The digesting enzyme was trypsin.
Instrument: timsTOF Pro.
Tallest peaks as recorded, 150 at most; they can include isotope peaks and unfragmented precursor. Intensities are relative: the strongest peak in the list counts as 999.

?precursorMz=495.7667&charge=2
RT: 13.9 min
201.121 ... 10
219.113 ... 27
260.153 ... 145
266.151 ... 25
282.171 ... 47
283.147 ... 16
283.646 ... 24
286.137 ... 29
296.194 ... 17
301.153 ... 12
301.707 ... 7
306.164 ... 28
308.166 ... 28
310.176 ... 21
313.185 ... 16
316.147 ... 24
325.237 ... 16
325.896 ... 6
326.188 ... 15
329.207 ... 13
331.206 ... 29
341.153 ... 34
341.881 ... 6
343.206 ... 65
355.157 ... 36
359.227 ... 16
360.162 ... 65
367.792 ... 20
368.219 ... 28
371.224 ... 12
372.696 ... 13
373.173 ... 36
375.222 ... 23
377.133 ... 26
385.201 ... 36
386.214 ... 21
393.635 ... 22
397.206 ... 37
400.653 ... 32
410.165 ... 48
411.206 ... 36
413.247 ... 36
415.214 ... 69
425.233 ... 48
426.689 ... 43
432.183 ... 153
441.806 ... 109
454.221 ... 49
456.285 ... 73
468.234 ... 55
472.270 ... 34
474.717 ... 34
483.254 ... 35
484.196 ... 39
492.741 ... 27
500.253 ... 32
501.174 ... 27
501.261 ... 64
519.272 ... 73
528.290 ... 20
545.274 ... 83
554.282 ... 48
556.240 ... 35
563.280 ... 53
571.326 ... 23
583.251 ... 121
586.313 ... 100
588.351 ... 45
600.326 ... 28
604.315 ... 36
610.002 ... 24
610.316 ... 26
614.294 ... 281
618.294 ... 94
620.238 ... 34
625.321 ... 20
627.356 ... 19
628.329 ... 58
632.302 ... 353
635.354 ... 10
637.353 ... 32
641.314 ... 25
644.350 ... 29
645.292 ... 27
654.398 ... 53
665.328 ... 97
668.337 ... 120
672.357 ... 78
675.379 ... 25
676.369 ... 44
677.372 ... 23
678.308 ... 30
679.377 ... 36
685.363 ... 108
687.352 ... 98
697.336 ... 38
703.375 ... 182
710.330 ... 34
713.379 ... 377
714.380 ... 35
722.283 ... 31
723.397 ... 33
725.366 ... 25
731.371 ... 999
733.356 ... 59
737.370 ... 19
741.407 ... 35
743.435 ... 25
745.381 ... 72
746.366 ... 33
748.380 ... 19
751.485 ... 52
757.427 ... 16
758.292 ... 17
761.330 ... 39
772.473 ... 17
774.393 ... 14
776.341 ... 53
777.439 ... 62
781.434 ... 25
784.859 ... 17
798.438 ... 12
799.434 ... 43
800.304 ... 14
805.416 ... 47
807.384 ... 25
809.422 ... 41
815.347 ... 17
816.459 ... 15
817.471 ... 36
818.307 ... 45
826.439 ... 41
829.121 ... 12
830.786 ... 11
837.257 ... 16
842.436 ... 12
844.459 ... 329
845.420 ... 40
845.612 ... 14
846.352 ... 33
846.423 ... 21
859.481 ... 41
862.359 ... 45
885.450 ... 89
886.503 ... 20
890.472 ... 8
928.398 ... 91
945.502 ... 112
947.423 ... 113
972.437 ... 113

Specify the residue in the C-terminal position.
Residue: glutamine (Q).

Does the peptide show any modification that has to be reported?
Nope.

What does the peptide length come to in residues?
9 residues long.

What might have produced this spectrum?
MKGDISVIQ - 0.99

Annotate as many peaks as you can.
GDI internal = 286.137; DIS internal = 316.147; y3 = 359.227; DISV internal = 415.214; b4 = 432.183; b5 = 545.274; b6-H2O = 614.294; b6 = 632.302; a7 = 703.375; y7-H2O = 713.379; y7-H2O isotope = 714.380; b7 = 731.371; a8 = 816.459; b8-H2O = 826.439; b8 = 844.459; y8 = 859.481

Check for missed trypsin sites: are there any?
No cut occurred after K2, so the count is 1.

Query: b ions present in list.
b4, b5, b6, b7 and b8.